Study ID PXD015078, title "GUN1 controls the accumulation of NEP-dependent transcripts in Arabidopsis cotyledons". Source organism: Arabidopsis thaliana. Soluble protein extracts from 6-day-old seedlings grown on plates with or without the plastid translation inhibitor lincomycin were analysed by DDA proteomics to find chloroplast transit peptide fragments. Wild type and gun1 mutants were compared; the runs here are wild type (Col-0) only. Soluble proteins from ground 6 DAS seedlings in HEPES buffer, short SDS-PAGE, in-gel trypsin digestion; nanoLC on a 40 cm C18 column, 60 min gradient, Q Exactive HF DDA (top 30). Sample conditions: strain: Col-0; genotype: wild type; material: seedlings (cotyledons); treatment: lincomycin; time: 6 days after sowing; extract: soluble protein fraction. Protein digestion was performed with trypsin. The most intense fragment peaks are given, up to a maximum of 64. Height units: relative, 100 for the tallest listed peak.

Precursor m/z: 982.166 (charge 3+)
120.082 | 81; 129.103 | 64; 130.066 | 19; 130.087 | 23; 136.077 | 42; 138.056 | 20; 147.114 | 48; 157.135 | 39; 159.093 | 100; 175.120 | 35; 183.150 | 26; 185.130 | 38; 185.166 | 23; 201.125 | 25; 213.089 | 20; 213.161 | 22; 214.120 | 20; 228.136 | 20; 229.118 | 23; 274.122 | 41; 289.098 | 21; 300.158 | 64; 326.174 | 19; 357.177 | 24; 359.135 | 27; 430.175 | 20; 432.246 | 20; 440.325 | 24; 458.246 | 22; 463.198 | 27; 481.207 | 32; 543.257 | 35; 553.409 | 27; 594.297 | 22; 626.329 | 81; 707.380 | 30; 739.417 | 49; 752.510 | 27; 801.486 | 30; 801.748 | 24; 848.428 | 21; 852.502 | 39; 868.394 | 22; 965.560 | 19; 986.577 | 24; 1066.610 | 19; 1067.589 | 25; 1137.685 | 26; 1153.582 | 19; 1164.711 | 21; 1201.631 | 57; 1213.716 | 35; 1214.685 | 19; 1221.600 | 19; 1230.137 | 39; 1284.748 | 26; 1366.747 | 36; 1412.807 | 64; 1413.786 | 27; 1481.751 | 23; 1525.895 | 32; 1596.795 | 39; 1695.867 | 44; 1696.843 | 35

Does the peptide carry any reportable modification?
Yes, the peptide carries carbamidomethylation on H25.

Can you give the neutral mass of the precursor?
2943.476 Da, obtained as 3 × (m/z − 1.00728).

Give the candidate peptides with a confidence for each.
ALDWGPGGGPDLIVDDGGDATLLIH[+57.0215]EGVK
ID confidence: highly likely
Not ruled out: -

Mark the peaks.
129.103 -> y1-H2O; 130.087 -> y1-NH3; 147.114 -> y1; 157.135 -> a2; 159.093 -> imm. W; 185.130 -> b2; 185.166 -> internal-IV-CO; 201.125 -> internal-LD-CO; 213.089 -> internal-PD; 213.161 -> internal-IV; 229.118 -> internal-LD; 300.158 -> b3; 326.174 -> internal-PDL; 359.135 -> internal-DWG; 432.246 -> y4; 481.207 -> internal-PGGGPD; 543.257 -> b5; 626.329 -> y5; 739.417 -> y6; 848.428 -> y16++; 852.502 -> y7; 1137.685 -> y10; 1201.631 -> y24++; 1221.600 -> y25-NH3++; 1230.137 -> y25++; 1366.747 -> y13; 1481.751 -> y14; 1596.795 -> y15; 1695.867 -> y16

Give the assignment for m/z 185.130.
That's b2 at m/z 185.130, in other words the first 2 residues (AL), charge 1+.

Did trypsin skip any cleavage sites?
Missed sites: 0.

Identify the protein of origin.
Adenosylhomocysteinase 1 (SAHH1, O23255), residues 124 to 152 (not unique: other genes encoding it, 4).